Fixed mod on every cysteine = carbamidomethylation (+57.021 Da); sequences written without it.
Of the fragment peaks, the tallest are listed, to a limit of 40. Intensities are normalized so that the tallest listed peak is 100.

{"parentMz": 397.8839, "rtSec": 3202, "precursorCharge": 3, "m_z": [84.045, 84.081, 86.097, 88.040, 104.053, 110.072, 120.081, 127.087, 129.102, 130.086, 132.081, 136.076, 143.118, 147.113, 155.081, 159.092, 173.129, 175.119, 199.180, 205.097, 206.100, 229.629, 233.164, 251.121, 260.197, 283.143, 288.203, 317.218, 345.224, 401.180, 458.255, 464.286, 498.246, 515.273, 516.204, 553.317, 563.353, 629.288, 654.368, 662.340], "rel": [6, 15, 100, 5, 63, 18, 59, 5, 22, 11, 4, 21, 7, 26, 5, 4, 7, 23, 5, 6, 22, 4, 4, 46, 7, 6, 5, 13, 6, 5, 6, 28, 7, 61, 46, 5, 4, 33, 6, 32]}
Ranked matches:
- DREDLVFGIK, secure
PTMs: none; Formula: C53H86N14O17; Precursor mass error: +0.3 ppm; Intensity explained: 51%; Bonds covered: 7 of 9; Protein match: Pyruvate kinase (pyk, Q1CYU9); Location: 174-183; Order not fixed by the main ion series: D1-E3
Interpreted peaks: immonium E-H2O (84.05), immonium K-NH3 (84.08), immonium L/I (86.10), a1 (88.04), immonium F (120.08), y1-H2O (129.10), y1-NH3 (130.09), y1 (147.11), int. FG (205.10), y2 (260.20), y3 (317.22), b3 (401.18), y4 (464.29), b4 (516.20), y5 (563.35), b5 (629.29)

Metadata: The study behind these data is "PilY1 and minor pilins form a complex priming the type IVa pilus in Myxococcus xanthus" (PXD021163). The sample under study is from Myxococcus xanthus DK 1622. Experimental condition: strain: DK1622 derivative. The proteins were cleaved with trypsin. Data were collected on Q Exactive.